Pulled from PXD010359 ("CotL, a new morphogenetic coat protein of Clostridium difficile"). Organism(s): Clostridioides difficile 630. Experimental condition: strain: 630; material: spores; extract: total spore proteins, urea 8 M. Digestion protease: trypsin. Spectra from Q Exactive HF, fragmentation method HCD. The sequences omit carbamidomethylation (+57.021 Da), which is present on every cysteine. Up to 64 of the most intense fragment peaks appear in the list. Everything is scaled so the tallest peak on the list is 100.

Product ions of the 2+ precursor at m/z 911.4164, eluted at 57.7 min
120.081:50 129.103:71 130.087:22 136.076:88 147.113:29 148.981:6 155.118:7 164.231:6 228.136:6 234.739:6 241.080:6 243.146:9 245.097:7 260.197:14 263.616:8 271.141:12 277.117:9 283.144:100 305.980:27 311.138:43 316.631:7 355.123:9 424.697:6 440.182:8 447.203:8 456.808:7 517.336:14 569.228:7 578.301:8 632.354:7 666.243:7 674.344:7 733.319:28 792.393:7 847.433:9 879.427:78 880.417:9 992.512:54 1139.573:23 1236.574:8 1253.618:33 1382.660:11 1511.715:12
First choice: YFEENFISCDKEIK
Estimated probability: 90%
Modifications: only the fixed ones
Chemical formula: C82H120N18O27S
Calculated mass: 1820.8291 Da
Matched intensity: 78%
Backbone bonds with an ion: 11 of 13
From protein: CRISPR-associated ATP-dependent helicase (CD630_24510, Q182D7)
Position in protein: 684-697
Protein's organism: Clostridioides difficile
Precursor neutral mass: 1820.818 Da
Stretches of unproven order: Y1-F2, K11-E12
Fragment annotation:
147.113,y1
260.197,y2
517.336,y4
632.354,y5
792.393,y6
879.427,y7
992.512,y8
1139.573,y9
1253.618,y10
1382.660,y11
1511.715,y12
311.138,b2
440.182,b3
569.228,b4
129.103,y1-H2O
130.087,y1-NH3
1236.574,y10-NH3
666.243,b5-NH3
283.144,a2
277.117,internal FE
120.081,immonium F
136.076,immonium Y